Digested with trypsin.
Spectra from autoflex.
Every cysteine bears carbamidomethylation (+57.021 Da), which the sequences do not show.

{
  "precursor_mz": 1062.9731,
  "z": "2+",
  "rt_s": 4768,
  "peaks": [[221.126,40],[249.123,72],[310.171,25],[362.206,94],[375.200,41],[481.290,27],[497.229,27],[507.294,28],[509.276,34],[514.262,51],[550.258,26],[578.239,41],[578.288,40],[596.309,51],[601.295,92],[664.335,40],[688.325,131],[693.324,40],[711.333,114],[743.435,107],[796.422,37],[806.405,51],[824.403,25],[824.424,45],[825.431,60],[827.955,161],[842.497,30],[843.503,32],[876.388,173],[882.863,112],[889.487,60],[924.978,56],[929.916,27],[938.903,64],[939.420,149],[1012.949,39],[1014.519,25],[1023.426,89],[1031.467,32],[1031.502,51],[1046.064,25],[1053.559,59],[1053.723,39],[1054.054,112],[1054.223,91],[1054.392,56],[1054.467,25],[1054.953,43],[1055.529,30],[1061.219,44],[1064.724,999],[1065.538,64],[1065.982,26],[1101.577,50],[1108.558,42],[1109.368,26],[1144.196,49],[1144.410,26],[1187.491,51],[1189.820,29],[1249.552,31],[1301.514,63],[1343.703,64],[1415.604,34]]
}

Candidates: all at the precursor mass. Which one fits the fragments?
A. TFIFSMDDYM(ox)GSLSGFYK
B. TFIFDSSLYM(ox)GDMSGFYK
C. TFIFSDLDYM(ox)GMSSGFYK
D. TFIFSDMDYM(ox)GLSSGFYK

Candidate C: TFIFSDLDYM(ox)GMSSGFYK. Matching the b and y ions to the spectrum gives 8 for A, 8 for B, 15 for C and 10 for D.

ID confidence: 99%
Peak annotations:
a_2: 221.126
b_2: 249.123
y_2: 310.171
b_3: 362.206
b_4: 509.276
y_4: 514.262
b_5-H2O: 578.288
b_5: 596.309
y_5: 601.295
y_6: 688.325
b_6-H2O: 693.324
b_6: 711.333
a_7: 796.422
b_7-H2O: 806.405
b_7: 824.424
y_8: 876.388
y_16-H2O^2: 929.916
y_16^2: 938.903
y_9: 1023.426
prec-NH3^2: 1054.467
b_10: 1249.552
y_11: 1301.514